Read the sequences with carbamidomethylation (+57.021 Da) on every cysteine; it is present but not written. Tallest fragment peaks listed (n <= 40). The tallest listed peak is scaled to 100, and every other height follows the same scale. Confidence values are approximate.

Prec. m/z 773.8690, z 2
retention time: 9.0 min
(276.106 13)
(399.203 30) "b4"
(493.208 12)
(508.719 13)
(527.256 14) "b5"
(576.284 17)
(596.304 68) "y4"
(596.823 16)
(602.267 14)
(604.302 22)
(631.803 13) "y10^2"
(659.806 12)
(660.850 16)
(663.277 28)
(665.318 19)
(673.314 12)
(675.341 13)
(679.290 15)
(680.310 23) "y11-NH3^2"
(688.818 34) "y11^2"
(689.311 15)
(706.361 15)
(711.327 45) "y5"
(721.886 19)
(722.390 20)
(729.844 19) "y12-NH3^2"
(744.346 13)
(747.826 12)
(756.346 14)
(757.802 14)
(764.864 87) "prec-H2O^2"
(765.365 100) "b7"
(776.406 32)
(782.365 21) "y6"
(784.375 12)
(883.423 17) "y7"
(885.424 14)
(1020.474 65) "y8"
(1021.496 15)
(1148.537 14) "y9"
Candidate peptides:
  AVNNQHTADFHHR [very high]
Elemental formula: C65H95N25O20; Calculated monoisotopic mass: 1545.7185 Da; Mass error: +3.2 ppm; Peptide ends: one end was not made by the enzyme

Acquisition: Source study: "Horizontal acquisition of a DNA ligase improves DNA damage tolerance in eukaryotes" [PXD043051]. The sample was sourced from Adineta vaga. Conditions of this sample: material: whole animal soluble protein extract. Proteins were digested with trypsin. MS used: timsTOF Pro.